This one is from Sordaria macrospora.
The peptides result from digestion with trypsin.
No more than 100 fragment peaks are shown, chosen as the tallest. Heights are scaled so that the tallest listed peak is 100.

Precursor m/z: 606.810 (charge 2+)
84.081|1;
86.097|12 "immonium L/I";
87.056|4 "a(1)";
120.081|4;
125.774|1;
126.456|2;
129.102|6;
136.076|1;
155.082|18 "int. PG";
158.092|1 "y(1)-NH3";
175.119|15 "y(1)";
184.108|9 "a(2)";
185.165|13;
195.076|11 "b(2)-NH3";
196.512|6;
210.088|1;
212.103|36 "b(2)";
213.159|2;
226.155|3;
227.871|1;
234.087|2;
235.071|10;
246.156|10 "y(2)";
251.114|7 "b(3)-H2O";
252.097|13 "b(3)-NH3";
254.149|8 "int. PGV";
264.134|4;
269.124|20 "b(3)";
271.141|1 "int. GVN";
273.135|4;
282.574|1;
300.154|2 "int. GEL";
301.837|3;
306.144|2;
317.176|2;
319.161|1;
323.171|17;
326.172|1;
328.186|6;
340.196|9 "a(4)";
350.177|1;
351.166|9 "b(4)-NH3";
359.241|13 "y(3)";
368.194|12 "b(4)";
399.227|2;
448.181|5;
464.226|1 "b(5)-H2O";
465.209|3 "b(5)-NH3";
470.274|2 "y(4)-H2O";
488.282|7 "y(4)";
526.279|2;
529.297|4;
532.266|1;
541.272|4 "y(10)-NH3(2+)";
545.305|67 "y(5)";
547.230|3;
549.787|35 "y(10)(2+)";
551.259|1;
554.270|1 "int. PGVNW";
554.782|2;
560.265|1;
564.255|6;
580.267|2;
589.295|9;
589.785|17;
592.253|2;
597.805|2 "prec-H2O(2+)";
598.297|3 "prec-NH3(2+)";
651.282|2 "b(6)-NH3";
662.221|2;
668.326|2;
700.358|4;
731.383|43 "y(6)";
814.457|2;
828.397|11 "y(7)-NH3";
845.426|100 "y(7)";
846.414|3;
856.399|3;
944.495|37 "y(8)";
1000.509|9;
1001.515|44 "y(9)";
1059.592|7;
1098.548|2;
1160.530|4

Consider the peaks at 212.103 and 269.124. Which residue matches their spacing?
Spacing 57.021 -> glycine (G), residue mass 57.021.

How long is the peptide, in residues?
Length: 11 residues.

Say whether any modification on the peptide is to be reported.
No, nothing to report.

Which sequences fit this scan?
{"NPGVNWGELAR": "firm"}

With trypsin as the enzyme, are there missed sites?
Missed sites: 0.